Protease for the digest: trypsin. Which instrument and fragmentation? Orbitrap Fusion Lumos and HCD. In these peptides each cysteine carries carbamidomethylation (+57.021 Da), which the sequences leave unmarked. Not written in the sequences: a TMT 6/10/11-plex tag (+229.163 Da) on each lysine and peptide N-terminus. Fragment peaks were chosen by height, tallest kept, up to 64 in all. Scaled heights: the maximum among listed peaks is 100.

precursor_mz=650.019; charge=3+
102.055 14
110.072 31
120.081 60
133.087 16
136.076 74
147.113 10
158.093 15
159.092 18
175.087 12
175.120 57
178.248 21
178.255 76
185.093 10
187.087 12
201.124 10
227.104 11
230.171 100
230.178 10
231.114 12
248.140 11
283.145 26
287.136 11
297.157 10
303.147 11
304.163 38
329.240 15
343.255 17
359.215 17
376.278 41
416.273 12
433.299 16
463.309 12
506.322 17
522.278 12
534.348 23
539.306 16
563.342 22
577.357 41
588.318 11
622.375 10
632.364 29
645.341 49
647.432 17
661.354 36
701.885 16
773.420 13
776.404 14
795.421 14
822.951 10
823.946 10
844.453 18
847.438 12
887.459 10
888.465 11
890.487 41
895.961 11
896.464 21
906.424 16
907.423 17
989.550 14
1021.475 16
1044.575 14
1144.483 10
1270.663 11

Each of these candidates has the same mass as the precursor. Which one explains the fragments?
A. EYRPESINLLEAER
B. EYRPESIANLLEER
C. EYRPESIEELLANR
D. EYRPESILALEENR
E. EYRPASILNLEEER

Option B.

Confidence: confident, 99%
Annotated peaks: 175.120 -> y1 +R | 304.163 -> y2 +E | 773.420 -> y6 | 844.453 -> y7 +A | 1044.575 -> y9 +SI | 1270.663 -> y11 +PE | 795.421 -> y13^2 +YR | 359.215 -> b1 +E | 522.278 -> b2 +Y | 588.318 -> b8^2 | 645.341 -> b9^2 +N | 701.885 -> b10^2 +L | 822.951 -> b12^2 +LE | 887.459 -> b13^2 +E | 158.093 -> y1-NH3 | 287.136 -> y2-NH3 | 661.354 -> b3-NH3 | 102.055 -> imm. E | 136.076 -> imm. Y | 230.171 -> whole tag